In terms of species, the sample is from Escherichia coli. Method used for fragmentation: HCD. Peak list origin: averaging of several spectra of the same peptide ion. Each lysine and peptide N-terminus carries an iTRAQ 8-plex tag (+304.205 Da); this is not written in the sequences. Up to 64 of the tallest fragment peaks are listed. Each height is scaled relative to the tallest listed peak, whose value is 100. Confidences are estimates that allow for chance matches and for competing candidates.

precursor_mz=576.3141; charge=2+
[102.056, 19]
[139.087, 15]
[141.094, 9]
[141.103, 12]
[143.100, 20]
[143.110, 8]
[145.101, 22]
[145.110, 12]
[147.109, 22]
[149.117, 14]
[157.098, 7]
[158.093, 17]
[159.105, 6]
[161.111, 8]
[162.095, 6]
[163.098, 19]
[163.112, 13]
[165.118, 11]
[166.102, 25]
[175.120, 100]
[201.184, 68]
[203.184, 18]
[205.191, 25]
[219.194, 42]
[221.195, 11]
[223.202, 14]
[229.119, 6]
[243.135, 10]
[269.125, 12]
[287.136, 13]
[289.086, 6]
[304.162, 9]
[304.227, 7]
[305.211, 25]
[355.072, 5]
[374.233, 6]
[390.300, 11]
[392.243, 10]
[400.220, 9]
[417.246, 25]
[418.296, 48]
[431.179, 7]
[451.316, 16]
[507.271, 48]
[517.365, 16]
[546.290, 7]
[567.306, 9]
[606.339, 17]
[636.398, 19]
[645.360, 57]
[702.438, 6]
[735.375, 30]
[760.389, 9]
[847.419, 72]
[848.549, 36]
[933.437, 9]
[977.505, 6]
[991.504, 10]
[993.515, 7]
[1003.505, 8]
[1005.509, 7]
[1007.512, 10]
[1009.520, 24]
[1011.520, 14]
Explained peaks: 175.120 y1 +R, 304.162 y2 +E, 417.246 y3 +L, 546.290 y4 +E, 645.360 y5 +V, 760.389 y6 +D, 392.243 b1 +S, 507.271 b2 +D, 606.339 b3 +V, 735.375 b4 +E, 977.505 b6 +LE, 158.093 y1-NH3, 287.136 y2-NH3, 400.220 y3-NH3, 567.306 precursor-H2O²⁺, 102.056 imm E, 305.211 intact tag
Putative peptide: SDVELER
Match confidence: confident
Modified residues: only the fixed ones
Explained intensity: 34%
Bonds covered: 6 of 6
Protein: GMP reductase (guaC, P60560)